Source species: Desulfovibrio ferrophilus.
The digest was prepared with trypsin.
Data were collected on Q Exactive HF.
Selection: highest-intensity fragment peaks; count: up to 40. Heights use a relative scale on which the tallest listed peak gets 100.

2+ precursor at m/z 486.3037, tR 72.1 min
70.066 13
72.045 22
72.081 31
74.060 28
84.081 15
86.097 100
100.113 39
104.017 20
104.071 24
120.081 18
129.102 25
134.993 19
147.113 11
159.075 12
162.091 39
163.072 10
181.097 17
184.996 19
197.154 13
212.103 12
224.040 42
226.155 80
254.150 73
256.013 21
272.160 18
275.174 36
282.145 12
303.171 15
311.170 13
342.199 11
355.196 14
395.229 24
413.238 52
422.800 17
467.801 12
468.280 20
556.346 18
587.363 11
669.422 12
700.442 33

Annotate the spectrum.
147.113 (y1) | 587.363 (y5) | 700.442 (y6) | 159.075 (b2) | 272.160 (b3) | 129.102 (y1-H2O) | 254.150 (b3-H2O) | 74.060 (a1) | 84.081 (immonium K-NH3) | 86.097 (immonium L/I)

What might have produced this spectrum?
{"TGIINRLGK": "95%"}

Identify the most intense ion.
The ion at m/z 86.097 is immonium L/I, corresponding to the immonium ion of leucine or isoleucine.

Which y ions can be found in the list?
y1, y5 and y6.

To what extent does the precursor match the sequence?
Calculated m/z: 486.3035; error: +0.5 ppm.